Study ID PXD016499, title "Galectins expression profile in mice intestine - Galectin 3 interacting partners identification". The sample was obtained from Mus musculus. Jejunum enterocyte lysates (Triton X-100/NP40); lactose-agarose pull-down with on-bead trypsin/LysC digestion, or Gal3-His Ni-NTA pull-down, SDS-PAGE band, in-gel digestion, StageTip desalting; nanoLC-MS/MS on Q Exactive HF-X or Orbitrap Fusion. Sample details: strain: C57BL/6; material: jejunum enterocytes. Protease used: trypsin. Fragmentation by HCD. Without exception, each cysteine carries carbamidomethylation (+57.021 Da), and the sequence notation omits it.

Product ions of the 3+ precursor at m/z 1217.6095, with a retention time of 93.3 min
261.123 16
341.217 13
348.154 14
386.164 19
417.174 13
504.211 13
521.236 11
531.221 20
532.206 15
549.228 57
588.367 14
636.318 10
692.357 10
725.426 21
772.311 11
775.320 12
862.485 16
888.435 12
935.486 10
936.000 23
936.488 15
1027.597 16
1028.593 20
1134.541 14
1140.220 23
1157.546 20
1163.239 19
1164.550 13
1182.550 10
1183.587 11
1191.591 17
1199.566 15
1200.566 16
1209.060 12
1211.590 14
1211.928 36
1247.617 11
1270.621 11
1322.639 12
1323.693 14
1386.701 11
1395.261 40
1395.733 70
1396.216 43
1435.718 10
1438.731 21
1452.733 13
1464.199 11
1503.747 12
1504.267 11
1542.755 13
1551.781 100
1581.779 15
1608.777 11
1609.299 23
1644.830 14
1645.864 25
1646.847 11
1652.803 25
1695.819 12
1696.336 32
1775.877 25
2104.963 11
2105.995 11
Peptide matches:
1. YPSSNPESPVVILYSEIGHEEFSNIHHQLISK (confidence 0.99)
Matched intensity: 60%
Bond coverage: 18 of 31
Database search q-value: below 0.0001
Protein's organism: Mus musculus
Observed mass: 3649.807 Da
Annotated peaks: 261.123 b2; 348.154 b3; 386.164 internal-PSSN; 417.174 b4-18; 521.236 a5; 531.221 b5-18; 532.206 b5-17; 549.228 b5; 588.367 y5; 725.426 y6; 775.320 b7; 862.485 y7; 888.435 y15^2+; 936.000 y16-18^2+; 936.488 y16-17^2+; 1134.541 y19^2+; 1157.546 b11; 1163.239 y31^3+; 1164.550 b21^2+; 1211.590 p-18^3+; 1211.928 p-17^3+; 1247.617 y21^2+; 1270.621 b12; 1323.693 y11; 1386.701 y24-17^2+; 1395.261 y24^2+; 1435.718 y12-17; 1438.731 y25^2+; 1452.733 y12; 1542.755 y27-18^2+; 1551.781 y27^2+; 1581.779 y13; 1608.777 y28^2+; 1652.803 b29^2+; 1695.819 y30^2+; 1775.877 y15